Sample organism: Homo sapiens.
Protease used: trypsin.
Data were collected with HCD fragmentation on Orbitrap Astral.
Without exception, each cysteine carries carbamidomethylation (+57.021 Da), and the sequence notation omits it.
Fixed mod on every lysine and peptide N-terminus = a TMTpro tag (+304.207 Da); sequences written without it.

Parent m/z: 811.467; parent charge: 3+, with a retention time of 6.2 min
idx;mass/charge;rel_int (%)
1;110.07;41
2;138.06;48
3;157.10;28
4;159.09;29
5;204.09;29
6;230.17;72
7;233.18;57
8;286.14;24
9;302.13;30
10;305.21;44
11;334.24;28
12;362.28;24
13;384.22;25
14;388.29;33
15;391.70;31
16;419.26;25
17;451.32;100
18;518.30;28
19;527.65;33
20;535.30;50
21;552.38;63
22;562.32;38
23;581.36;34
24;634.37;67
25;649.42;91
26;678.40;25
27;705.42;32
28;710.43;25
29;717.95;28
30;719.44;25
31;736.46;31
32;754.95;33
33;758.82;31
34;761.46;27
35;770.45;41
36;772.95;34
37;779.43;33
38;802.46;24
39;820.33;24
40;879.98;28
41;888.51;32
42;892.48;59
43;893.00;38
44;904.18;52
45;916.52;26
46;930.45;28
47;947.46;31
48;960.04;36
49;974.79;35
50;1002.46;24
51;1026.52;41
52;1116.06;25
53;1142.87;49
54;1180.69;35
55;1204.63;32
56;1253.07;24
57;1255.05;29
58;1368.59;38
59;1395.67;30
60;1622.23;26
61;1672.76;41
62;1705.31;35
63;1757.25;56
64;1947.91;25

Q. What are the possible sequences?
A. TEVALAKDMESPTK (almost certain, 98%)

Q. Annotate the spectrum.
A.
- 451.32: y(1)
- 649.42: y(3)
- 634.37: b(3)
- 552.38: y(2)
- 892.48: b(11)++
- 535.30: b(2)
- 305.21: whole tag
- 705.42: b(4)
- 736.46: y(4)
- 719.44: y(4)-NH3
- 710.43: b(8)-NH3++
- 286.14: int(SPT)